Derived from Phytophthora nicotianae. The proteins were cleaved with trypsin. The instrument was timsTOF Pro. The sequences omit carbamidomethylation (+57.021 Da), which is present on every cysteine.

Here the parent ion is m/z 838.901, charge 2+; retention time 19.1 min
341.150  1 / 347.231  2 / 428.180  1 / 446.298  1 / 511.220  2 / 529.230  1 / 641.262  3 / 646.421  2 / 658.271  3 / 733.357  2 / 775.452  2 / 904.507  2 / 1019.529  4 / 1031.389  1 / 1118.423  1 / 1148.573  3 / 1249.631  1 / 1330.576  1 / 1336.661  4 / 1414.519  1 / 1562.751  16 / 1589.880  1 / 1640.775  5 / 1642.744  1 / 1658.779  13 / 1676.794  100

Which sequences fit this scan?
1) NPESTEDEESIVTVK [0.99]

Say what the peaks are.
precursor at 1676.794, y14 at 1562.751, y12 at 1336.661, y9 at 1019.529, b6 at 658.271, y10 at 1148.573, y7 at 775.452, y8 at 904.507, y6 at 646.421, y3 at 347.231, b5-H2O at 511.220, y13(2+) at 733.357, b9 at 1031.389, y11 at 1249.631, b12 at 1330.576, y4 at 446.298, b3 at 341.150, b10 at 1118.423, b4 at 428.180, b5 at 529.230

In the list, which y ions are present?
y3, y4, y6, y7, y8, y9, y10, y11, y12, y13 and y14.

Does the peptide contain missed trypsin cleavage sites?
Missed sites: 0.